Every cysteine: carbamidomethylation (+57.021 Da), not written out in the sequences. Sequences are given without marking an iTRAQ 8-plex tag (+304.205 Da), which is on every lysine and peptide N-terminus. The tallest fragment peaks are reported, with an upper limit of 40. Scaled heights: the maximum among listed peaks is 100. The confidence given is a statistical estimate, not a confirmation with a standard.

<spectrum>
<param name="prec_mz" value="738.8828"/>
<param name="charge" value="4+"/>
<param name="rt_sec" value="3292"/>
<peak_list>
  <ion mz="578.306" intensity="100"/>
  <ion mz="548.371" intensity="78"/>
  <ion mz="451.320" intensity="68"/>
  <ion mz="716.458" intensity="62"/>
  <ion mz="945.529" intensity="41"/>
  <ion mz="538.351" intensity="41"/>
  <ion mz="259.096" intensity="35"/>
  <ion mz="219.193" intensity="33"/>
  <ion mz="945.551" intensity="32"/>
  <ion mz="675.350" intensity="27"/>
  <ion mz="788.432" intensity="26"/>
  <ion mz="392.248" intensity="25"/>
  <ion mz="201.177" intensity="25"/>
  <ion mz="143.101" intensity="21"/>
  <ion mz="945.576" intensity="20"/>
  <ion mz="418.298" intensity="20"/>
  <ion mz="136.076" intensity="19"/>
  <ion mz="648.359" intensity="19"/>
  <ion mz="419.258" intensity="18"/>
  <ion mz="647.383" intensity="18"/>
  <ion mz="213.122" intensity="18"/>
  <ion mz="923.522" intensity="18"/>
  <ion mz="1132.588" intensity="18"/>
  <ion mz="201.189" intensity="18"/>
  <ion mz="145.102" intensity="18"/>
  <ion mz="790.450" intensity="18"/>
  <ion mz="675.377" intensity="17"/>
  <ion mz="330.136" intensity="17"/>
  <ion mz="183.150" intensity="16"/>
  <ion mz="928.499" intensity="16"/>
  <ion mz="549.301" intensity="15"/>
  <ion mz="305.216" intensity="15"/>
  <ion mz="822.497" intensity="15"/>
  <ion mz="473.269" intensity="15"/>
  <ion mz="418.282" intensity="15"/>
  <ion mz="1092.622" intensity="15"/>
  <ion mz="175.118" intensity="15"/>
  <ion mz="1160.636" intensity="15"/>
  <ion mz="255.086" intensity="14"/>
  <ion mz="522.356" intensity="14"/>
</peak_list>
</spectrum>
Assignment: ASDPLQSMQEINQNFPSIVSSLSR, probability 0.90
Precursor mass error: +1.9 ppm | Share of listed intensity explained: 28% | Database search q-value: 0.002 | Residues the ladder does not order: A1-D3, Q6-N14, P16-I18, S20-S23
Interpreted peaks: {"175.118": "y1", "549.301": "y5", "648.359": "y6", "945.529": "y9", "473.269": "y9^2", "1092.622": "y10", "578.306": "b3", "675.350": "b4", "788.432": "b5", "928.499": "y9-NH3"}

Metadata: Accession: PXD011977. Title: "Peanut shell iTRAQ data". Taxon: Arachis hypogaea. Conditions of this sample: run type: fraction series; material: shell; extract: high-pH reversed-phase peptide fraction; itraq channels: mixed treatment conditions. Peptides were produced with trypsin as the protease. The data come from TripleTOF 5600.